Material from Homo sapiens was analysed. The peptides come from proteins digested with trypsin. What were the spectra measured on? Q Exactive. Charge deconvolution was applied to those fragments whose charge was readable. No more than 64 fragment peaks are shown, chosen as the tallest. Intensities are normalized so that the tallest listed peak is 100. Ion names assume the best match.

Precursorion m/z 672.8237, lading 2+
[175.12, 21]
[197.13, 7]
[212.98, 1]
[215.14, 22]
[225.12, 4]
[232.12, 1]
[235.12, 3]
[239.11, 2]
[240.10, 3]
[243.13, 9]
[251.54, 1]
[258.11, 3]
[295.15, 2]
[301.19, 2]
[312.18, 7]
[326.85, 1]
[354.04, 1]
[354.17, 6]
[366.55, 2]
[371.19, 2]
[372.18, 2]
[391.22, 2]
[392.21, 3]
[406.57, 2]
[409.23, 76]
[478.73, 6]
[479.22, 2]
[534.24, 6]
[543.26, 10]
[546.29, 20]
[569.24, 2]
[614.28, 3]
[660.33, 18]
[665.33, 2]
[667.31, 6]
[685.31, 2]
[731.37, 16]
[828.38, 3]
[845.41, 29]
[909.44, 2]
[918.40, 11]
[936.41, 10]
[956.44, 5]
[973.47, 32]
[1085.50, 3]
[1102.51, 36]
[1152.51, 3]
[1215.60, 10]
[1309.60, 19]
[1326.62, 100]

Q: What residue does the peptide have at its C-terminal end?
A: Arginine, written R.

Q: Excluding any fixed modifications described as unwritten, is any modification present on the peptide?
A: Negative.

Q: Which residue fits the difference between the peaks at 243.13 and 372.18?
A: gap=129.05; residue=glutamate (E); residue mass=129.04

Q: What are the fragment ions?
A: y1 +R at 175.12; y2 +H at 312.18; y3 +P at 409.23; y4 +H at 546.29; y5 +N at 660.33; y6 +A at 731.37; y7 +N at 845.41; y8 +Q at 973.47; y9 +E at 1102.51; y10 +L at 1215.60; b2 +EL at 243.13; b3 +E at 372.18; b5 +QN at 614.28; b6 +A at 685.31; b8 +NH at 936.41; y2-NH3 at 295.15; y3-H2O at 391.22; y3-NH3 at 392.21; y7-NH3 at 828.38; y8-NH3 at 956.44; y8-NH3(2+) at 478.73; b2-H2O at 225.12; b3-H2O at 354.17; b6-H2O at 667.31; b8-H2O at 918.40; b10-H2O at 1152.51; a2 at 215.14; int(HP) at 235.12; int(EQ-H2O) at 240.10; int(EQ) at 258.11; int(LEQ) at 371.19

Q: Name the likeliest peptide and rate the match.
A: ELEQNANHPHR (confidence 99%)

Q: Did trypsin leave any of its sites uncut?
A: No.

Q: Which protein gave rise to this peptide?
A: BAG family molecular chaperone regulator 5 (BAG5, Q9UL15), residues 81 to 91.